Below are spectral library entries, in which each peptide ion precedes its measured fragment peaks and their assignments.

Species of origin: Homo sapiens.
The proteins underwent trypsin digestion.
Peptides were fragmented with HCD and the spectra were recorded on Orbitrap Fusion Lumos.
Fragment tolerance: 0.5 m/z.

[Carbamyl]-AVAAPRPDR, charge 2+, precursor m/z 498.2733
115.07; I=73 (b1)
120.09; I=68
129.10; I=149
130.11; I=84
143.08; I=72
171.16; I=79
175.20; I=625 (y1)
176.16; I=91
214.15; I=222 (b2)
215.15; I=101
226.20; I=66
285.25; I=316 (b3)
286.22; I=139
312.20; I=98
320.79; I=81 (y5++)
355.26; I=78
356.28; I=109 (b4)
357.29; I=75
385.27; I=114
385.78; I=96
387.29; I=101 (y3)
391.79; I=69 (y7++)
392.26; I=72
403.13; I=65
412.77; I=117
441.34; I=80 (y8++)
441.80; I=98
460.35; I=64
463.21; I=84
468.85; I=94
476.85; I=278
477.35; I=999
477.86; I=247
481.30; I=152
483.61; I=66
484.26; I=71
487.74; I=75
488.23; I=106
489.78; I=152
490.32; I=512
490.85; I=96
538.24; I=76
575.40; I=79
581.29; I=86
598.42; I=155
622.41; I=69 (y5-H2O)
623.35; I=257 (y5-NH3)
624.35; I=218
634.29; I=85
641.37; I=114
642.27; I=86
694.35; I=139
695.41; I=124
711.45; I=66 (y6)
712.39; I=78
765.45; I=181 (y7-NH3)
766.40; I=184
770.48; I=116
782.49; I=102 (y7)
783.39; I=75
821.48; I=215 (b8)
822.44; I=494
823.42; I=81
840.42; I=83
Confidence in the match: strong